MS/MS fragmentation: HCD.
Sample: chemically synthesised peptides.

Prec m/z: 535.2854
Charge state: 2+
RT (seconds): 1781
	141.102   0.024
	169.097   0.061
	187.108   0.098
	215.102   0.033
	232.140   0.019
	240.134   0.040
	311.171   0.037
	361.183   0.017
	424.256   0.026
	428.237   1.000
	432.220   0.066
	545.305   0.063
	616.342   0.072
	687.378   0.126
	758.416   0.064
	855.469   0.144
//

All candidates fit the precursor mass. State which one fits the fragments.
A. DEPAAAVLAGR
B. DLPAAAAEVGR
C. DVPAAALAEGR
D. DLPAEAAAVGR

Option C. The matched b and y ions number 1 for A, 1 for B, 10 for C and 1 for D.

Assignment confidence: 0.99
Explained peaks: 232.140 y2 | 361.183 y3 | 432.220 y4 | 545.305 y5 | 616.342 y6 | 687.378 y7 | 758.416 y8 | 855.469 y9 | 428.237 y9^2 | 215.102 b2 | 187.108 a2 | 141.102 int(PA-28) | 169.097 int(PA) | 240.134 int(PAA) | 311.171 int(PAAA) | 424.256 int(PAAAL)